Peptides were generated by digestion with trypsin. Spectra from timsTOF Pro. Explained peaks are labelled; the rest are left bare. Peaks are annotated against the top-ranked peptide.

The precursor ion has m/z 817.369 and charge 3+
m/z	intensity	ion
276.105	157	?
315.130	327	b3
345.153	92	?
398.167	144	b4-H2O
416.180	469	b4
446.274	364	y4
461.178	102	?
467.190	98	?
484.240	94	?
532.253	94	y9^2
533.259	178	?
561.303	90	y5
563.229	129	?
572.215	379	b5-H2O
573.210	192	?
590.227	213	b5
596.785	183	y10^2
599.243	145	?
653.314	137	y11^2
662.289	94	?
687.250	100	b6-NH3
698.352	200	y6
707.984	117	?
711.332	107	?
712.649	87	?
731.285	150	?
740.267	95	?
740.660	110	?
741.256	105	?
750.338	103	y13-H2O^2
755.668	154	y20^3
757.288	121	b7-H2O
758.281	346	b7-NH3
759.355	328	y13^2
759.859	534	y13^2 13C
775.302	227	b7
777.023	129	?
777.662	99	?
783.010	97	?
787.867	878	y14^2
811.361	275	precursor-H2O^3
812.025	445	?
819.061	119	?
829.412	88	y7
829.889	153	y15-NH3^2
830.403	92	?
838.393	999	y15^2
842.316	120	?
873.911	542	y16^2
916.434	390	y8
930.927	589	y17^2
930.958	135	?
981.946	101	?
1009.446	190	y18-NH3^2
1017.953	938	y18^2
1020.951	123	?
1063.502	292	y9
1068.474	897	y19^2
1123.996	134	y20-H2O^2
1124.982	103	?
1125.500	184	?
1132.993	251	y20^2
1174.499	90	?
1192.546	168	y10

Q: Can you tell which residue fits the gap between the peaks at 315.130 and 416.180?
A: The peaks are 101.050 apart, matching threonine (T) with residue mass 101.048.

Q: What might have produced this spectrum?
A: {"NAETC(+71.04)NATGPDLEFSMHDGTIR": "99%"}